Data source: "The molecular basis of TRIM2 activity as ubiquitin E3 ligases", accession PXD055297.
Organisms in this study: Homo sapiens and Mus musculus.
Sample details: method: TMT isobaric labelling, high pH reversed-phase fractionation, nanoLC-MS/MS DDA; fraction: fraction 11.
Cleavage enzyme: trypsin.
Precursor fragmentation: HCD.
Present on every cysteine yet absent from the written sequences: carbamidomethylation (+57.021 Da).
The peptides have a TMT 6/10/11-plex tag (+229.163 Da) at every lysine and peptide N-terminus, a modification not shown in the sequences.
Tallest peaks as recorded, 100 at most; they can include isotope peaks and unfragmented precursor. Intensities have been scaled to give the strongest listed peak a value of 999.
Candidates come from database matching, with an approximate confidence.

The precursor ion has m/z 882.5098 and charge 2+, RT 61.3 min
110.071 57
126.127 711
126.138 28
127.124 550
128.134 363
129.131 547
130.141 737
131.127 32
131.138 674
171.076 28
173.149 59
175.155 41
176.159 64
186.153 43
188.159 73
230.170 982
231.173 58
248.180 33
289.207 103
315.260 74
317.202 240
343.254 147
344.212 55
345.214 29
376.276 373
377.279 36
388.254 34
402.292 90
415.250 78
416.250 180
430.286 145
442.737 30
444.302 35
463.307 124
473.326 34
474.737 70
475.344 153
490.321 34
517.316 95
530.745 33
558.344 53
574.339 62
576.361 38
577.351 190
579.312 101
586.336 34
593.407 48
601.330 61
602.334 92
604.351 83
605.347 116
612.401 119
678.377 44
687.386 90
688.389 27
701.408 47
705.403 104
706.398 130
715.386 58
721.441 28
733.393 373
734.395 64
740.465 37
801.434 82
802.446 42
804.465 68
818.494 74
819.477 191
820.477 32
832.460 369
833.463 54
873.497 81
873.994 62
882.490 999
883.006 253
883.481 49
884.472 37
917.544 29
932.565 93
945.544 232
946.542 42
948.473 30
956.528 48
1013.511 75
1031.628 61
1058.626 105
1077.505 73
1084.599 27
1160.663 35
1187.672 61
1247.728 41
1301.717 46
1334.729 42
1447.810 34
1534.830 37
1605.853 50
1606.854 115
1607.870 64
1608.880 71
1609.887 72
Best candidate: SLSSEVILENSK (99%)
Modifications: only the fixed ones
Theoretical neutral mass: 1763.0082 Da
Error: -1.8 ppm
Explained intensity: 65%
Bonds covered: 11 of 11
From protein: Integrin beta-1 (Itgb1, P09055)
Position in protein: 377-388
Cleavage: one end was not made by the enzyme
Assigned peaks: tag ion (230.170); tag reporter (130.141); tag reporter (126.127); tag reporter (131.138); tag reporter (127.124); tag reporter (129.131); b5 (733.393); y1 (376.276); b6 (832.460); tag reporter (128.134); b1 (317.202); b7 (945.544); y5 (819.477); y3 (577.351); b2 (430.286); y4 (706.398); y2 (463.307); b8 (1058.626); a5 (705.403); a1 (289.207); b3 (517.316); y6 (932.565); a2 (402.292); b4 (604.351); precursor-H2O 2+ (873.497); a6 (804.465); b5 13C (734.395); precursor-H2O 2+ 13C (873.994); y7 (1031.628); b9 (1187.672); tag ion 13C (231.173); b5-H2O (715.386); b6 13C (833.463); b10 (1301.717); b7 13C (946.542); y10 (1334.729); y1 13C (377.279); y8 (1160.663); b4-H2O (586.336); y11 (1447.810); y5 13C (820.477); a7 (917.544)